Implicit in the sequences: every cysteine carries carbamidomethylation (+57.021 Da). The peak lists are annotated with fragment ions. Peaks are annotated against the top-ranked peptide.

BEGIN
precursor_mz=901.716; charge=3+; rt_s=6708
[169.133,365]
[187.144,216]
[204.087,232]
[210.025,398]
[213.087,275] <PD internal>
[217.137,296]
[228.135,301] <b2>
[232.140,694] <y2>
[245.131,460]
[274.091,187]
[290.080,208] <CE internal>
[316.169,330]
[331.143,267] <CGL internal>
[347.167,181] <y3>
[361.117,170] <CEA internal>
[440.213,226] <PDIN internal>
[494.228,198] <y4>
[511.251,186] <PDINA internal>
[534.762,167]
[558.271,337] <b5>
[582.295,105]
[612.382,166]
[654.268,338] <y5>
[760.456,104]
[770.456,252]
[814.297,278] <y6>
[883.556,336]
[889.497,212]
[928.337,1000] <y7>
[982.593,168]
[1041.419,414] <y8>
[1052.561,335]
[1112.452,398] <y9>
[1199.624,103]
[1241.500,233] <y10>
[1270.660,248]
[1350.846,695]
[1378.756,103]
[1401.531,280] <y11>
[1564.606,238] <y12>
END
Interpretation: VQCGLPDINAAYCEAINCCFDGR 99%
Mods: only the fixed ones; Formula: C111H171N33O38S4; Monoisotopic mass: 2702.1346 Da; Share of listed intensity explained: 53%; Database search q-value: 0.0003; Residues the ladder does not order: V1-Q2, C3-L5, P6-A11, G22-R23

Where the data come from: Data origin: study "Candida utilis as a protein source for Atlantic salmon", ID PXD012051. Material from Salmo salar was analysed. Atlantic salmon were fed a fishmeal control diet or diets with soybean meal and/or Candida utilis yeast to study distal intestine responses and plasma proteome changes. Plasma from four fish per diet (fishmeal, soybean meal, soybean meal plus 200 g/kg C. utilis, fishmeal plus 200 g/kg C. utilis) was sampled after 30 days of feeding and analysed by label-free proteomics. Protease for the digest: trypsin. The instrument was Q Exactive.